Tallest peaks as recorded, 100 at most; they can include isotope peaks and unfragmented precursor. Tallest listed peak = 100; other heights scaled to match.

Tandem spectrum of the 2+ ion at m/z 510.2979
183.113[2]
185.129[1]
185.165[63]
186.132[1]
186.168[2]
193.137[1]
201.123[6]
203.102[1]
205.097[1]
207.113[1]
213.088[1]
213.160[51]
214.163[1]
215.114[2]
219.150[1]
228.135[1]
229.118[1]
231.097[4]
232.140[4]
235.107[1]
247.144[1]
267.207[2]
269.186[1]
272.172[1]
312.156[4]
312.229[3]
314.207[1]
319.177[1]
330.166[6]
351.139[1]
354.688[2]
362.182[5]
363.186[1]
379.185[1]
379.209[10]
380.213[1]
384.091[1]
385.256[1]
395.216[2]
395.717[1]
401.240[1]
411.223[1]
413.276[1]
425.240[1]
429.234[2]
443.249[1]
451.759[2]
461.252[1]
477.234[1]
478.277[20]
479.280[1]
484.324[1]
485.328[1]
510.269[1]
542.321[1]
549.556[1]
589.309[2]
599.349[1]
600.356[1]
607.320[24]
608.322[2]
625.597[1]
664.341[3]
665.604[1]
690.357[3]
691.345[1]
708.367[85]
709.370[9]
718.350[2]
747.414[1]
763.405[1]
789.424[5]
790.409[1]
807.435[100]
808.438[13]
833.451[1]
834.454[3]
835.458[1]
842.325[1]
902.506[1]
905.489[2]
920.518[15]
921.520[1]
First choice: VLVTEVFGR, probability 99%
Formula: C47H78N12O13
Calculated mass: 1018.5811 Da
Error: +0.1 ppm
Explained intensity: 94%
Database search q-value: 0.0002
Source protein: Phosphofructokinase (pfk-1, Q8KC23)
Position in protein: 168-176
Organism: Chlorobaculum tepidum
Stretches of unproven order: G8-R9
What each peak is:
183.113  int(VT-18)
185.165  a2
186.168  a2 13C
201.123  int(VT)
203.102  int(TE-28)
205.097  int(FG)
213.088  int(TE-18)
213.160  b2
214.163  b2 13C
215.114  y2-17
219.150  int(VF-28)
229.118  int(EV)
231.097  int(TE)
232.140  y2
247.144  int(VF)
312.156  int(VTE-18)
312.229  b3
314.207  int(LVT)
330.166  int(VTE)
354.688  y6^2
362.182  y3-17
363.186  y3-17 13C
379.209  y3
380.213  y3 13C
395.216  y7-18^2
395.717  y7-18^2 13C
413.276  b4
429.234  int(VTEV)
443.249  int(LVTE)
451.759  y8-18^2
461.252  y4-17
477.234  int(TEVF)
478.277  y4
479.280  y4 13C
542.321  b5
589.309  y5-18
607.320  y5
608.322  y5 13C
690.357  y6-18
691.345  y6-17
708.367  y6
709.370  y6 13C
789.424  y7-18
790.409  y7-17
807.435  y7
808.438  y7 13C
902.506  y8-18
920.518  y8
921.520  y8 13C

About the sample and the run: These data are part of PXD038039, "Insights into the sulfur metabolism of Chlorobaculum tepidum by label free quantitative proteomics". Derived from Chlorobaculum tepidum TLS. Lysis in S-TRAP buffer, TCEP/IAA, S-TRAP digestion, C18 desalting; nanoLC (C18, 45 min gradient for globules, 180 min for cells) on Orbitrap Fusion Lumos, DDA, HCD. Recorded for this sample: material: extracellular sulfur globules; time: 20 hours post incubation. Proteins were proteolysed with trypsin. Ions fragmented via HCD.